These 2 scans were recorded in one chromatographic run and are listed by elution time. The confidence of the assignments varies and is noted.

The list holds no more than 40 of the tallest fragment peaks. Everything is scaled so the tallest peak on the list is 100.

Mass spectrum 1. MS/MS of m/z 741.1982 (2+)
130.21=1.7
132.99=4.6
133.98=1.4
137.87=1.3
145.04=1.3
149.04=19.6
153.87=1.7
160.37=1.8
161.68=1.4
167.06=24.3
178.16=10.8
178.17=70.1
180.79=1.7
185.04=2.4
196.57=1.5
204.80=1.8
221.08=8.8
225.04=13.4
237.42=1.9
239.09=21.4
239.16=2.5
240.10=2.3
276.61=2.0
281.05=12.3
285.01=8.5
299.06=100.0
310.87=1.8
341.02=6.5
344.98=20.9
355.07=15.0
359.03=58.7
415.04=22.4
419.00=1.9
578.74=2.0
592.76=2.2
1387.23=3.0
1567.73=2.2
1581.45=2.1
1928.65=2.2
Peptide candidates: no reliable match

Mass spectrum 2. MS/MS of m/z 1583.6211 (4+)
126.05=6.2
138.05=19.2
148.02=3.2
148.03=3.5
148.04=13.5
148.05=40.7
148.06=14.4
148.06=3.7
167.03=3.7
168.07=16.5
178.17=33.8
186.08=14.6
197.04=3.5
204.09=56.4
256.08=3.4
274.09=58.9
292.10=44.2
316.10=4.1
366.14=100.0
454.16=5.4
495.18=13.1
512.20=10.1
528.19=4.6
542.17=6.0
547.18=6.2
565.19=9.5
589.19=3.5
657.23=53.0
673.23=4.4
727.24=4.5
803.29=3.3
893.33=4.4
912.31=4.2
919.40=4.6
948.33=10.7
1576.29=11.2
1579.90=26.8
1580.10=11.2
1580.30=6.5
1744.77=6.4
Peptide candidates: none found

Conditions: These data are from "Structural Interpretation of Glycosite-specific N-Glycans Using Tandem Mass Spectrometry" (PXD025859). Conditions of this sample: organism: Mus musculus; material: brain; treatment: untreated; extract: C18 desalting, MAX then HILIC glycopeptide enrichment. The peptides result from digestion with trypsin. MS instrument: Orbitrap Fusion Lumos | fragmentation: HCD.